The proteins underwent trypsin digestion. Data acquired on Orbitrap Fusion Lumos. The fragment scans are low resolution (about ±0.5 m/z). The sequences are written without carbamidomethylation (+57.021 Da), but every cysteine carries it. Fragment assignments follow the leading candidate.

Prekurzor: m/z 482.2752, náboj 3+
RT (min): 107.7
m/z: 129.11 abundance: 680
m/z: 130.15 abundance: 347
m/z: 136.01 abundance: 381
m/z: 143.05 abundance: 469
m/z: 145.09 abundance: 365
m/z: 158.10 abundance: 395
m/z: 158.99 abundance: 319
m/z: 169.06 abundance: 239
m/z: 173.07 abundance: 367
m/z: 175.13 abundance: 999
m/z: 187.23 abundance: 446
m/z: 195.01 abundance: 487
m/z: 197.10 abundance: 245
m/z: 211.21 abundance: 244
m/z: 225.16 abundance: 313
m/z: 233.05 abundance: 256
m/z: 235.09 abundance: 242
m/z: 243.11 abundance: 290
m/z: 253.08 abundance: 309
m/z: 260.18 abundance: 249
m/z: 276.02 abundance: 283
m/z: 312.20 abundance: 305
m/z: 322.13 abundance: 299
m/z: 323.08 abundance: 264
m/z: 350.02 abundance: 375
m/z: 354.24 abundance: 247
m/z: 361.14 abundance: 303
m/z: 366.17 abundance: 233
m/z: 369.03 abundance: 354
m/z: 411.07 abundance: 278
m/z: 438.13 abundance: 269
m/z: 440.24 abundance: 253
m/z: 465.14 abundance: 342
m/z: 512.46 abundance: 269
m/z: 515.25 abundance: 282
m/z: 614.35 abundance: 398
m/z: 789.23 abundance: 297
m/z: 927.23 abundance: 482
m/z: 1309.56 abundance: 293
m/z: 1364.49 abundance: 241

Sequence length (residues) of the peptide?
It has 13 residues.

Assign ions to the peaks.
| m/z | ion |
|---|---|
| 175.13 | y1 |
| 276.02 | y2 |
| 366.17 | y6^2+ |
| 173.07 | b2 |
| 260.18 | b3 |
| 187.23 | b4^2+ |
| 145.09 | a2 |

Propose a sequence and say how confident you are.
TASLRDALLEVTR (prob. 99%)

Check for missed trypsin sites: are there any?
1, after R5.

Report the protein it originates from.
Arabinose 5-phosphate isomerase KdsD (kdsD, Q8X9J0), residues 222 to 234.

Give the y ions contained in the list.
y1, y2 and y6.

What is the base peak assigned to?
m/z 175.13 corresponds to y1, i.e. the last residue (R), charge 1+.